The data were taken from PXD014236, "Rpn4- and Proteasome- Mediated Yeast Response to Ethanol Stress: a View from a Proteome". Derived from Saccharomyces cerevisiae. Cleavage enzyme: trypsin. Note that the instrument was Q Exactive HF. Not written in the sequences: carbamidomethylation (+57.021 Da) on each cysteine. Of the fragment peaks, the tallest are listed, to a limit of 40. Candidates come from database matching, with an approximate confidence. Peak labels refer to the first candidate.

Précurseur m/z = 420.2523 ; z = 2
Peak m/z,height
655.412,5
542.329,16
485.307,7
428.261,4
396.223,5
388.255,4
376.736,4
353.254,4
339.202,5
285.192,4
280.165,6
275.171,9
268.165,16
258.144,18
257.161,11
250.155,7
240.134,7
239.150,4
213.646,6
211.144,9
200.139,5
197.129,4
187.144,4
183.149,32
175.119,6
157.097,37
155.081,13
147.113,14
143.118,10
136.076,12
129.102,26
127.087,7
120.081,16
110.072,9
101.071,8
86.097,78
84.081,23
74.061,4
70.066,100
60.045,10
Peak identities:
147.11,y1
275.17,y2
388.26,y3
485.31,y4
542.33,y5
655.41,y6
376.74,y7²⁺
129.10,y1-H2O
257.16,y2-H2O
258.14,y2-NH3
280.17,b3-H2O
60.05,a1
157.10,a2
127.09,int(GP-CO)
155.08,int(GP)
183.15,int(PL-CO)
211.14,int(PL)
268.17,int(PLG)
339.20,int(PLQ)
396.22,int(GPLQ)
70.07,imm. P
84.08,imm. K-NH3
86.10,imm. L/I
101.07,imm. Q
Plausible peptides:
  SPLGPLQK (very strong, 99%)
Monoisotopic mass: 838.4913 Da
Precursor mass error: -1.4 ppm
Matched intensity: 81%
Bond coverage: 7 of 7
From protein: NADPH-dependent alpha-keto amide reductase (YDL124W, Q07551)
Position in protein: 208-215
Protein's organism: Saccharomyces cerevisiae
Peptide ends: one end was not made by the enzyme